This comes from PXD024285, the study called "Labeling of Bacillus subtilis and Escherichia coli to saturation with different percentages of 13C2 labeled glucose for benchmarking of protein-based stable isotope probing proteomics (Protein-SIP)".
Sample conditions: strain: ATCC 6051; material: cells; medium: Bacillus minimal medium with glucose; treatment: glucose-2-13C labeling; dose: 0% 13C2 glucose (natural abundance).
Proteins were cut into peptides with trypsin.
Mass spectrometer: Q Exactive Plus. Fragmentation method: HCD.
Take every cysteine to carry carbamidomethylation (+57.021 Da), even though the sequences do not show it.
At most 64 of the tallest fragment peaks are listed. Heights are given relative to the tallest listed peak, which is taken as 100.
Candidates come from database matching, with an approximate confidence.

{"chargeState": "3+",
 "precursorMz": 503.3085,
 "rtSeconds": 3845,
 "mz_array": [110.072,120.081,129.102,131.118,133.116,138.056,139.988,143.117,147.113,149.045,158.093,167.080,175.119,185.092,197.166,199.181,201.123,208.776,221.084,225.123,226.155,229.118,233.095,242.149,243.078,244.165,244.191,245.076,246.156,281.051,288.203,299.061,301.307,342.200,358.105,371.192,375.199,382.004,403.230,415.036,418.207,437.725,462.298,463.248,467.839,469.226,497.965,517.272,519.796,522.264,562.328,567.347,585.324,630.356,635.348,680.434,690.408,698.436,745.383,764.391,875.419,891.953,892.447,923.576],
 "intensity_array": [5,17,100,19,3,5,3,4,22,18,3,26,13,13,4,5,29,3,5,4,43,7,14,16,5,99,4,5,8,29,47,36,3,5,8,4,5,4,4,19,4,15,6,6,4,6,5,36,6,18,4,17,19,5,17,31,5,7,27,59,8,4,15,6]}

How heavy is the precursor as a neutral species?
Computed: 1506.904 Da. Method: (m/z − 1.00728) × 3.

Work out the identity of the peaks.
y1+ +K	147.113
y2+ +P	244.165
y6+	698.436
y8+ +PK	923.576
y8++	462.298
y12++	690.408
b5+	585.324
b8++ +PKD	463.248
b9++ +I	519.796
y1-H2O+	129.102
y2-H2O+	226.155
y6-H2O+	680.434
y10-H2O++	567.347
b4-NH3+	469.226
int(DIL)	342.200

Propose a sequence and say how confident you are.
KIDEVPKDILIPK (confidence 0.99)
Further peaks fit a co-eluting peptide: IQELFEAR [z=2] - y1+ 175.119, b2+ 242.149, y2+ 246.156, b3+ 371.192, y3+ 375.199, y4+ 522.264, y5+ 635.348, y6+ 764.391, y7+ 892.447